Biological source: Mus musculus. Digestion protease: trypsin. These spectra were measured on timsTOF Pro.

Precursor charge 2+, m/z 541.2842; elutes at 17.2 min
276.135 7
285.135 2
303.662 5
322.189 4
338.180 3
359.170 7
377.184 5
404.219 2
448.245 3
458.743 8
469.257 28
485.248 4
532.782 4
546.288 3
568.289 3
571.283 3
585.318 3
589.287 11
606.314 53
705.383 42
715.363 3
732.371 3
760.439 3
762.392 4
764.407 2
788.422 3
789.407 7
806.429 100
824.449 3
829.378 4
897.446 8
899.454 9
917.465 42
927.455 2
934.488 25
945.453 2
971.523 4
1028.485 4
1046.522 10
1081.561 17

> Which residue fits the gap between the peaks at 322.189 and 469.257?
Measured gap 147.068 versus residue mass 147.068: a match to phenylalanine (F).

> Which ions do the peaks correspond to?
| m/z | ion |
|---|---|
| 322.19 | y2 +FR |
| 469.26 | y3 +F |
| 606.31 | y4 +H |
| 303.66 | y4++ |
| 705.38 | y5 +V |
| 806.43 | y6 +T |
| 934.49 | y7 +Q |
| 276.14 | b2 +FQ |
| 377.18 | b3 +T |
| 589.29 | y4-NH3 |
| 788.42 | y6-H2O |
| 789.41 | y6-NH3 |
| 917.47 | y7-NH3 |
| 458.74 | y7-H2O++ |
| 359.17 | b3-H2O |
| 1081.56 | prec |
| 285.14 | internal-HF |

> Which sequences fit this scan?
FQTVHFFR - secure

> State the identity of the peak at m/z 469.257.
m/z 469.257 = y3; the last 3 residues (FFR), charge 1+.